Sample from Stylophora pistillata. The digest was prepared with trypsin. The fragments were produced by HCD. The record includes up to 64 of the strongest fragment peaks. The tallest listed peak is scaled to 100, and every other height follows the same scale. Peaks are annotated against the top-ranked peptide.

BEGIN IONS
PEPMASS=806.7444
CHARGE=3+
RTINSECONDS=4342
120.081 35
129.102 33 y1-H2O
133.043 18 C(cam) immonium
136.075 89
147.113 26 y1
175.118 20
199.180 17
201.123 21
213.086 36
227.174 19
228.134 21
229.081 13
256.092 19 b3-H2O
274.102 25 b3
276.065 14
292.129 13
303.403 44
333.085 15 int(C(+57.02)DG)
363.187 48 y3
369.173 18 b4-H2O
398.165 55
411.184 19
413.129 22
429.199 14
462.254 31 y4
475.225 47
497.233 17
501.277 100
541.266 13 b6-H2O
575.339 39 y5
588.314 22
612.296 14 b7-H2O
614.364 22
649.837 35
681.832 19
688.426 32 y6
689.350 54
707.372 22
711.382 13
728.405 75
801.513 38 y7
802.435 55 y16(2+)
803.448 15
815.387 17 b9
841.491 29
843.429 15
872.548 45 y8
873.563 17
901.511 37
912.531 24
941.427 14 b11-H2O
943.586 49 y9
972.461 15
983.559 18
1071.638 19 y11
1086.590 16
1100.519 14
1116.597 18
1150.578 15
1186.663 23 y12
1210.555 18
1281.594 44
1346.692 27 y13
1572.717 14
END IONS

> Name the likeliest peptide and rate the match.
DGTITAANASGIC(+57.02)DGAAALILVSEK (0.99)

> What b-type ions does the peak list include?
b3 and b9.

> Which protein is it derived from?
3-ketoacyl-CoA thiolase, mitochondrial (Acaa2, A0A2B4REQ7), residues 244 to 268.

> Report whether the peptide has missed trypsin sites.
No, none.